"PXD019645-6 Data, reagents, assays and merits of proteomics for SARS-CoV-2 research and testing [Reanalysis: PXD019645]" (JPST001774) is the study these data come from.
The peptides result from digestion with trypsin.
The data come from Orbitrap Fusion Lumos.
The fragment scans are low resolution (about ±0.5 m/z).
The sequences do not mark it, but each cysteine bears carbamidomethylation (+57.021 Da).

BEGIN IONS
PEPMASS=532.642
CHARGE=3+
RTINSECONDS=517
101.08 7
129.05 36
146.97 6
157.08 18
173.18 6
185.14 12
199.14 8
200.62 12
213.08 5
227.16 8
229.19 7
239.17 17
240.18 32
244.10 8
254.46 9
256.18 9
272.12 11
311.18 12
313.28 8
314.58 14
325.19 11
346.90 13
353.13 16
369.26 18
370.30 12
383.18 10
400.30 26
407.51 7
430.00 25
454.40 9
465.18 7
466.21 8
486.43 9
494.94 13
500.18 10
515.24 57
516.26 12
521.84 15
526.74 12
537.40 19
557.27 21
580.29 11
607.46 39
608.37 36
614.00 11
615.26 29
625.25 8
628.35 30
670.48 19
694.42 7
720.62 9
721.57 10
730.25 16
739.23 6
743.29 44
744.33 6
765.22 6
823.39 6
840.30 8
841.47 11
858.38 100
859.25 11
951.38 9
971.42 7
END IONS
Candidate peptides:
1) QKLLAAIDDIDRPK - confident, 99%
Elemental formula: C70H122N20O22
Calculated mass: 1594.9043 Da
Share of listed intensity explained: 59%
Precursor neutral mass: 1594.904 Da
Peak annotations:
146.97,y1
244.10,y2
400.30,y3
200.62,y3^2+
515.24,y4
628.35,y5
743.29,y6
858.38,y7
430.00,y7^2+
971.42,y8
486.43,y8^2+
521.84,y9^2+
557.27,y10^2+
614.00,y11^2+
670.48,y12^2+
625.25,b6
313.28,b6^2+
227.16,y2-NH3
383.18,y3-NH3
239.17,b2-H2O
240.18,b2-NH3
353.13,b3-NH3
465.18,b4-H2O
466.21,b4-NH3
101.08,a1
229.19,a2
129.05,y1-H2O or b2^2+
526.74,precursor-H2O^3+
516.26,y4 isotope
744.33,y6 isotope
859.25,y7 isotope